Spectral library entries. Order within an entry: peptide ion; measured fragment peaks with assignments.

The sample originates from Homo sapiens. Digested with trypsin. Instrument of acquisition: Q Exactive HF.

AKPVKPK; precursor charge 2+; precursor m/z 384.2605
103.073:2
106.030:2
122.614:2
129.103:100 y1-H2O
129.832:2
169.134:4
183.242:2
197.129:9
200.140:3 b2
208.811:3
211.961:3
244.166:9 y2
245.124:2
272.172:2
275.689:2
284.695:7 y5^2
325.222:4 KPV internal
372.261:8 y3
497.278:3
568.382:31 y5
569.371:2
Est. probability: 90%

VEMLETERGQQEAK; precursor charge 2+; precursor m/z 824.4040
103.073:9
129.102:20 y1-H2O
130.086:10 y1-NH3
147.112:21 y1
180.329:9
201.123:43 a2
218.149:42 y2
229.118:100 b2
327.572:10
329.179:9 y3-H2O
360.157:43 b3
374.172:12 EML internal
644.821:17 y11^2
710.347:21 y12^2
815.392:11 parent-H2O^2
815.879:13 parent-NH3^2
988.482:10 b8
1028.973:11
1046.502:17 y9
1175.549:48 y10
1176.593:12
1288.644:22 y11
1402.660:15 y12-NH3
1430.639:20 b12
1467.902:11
Est. probability: 99%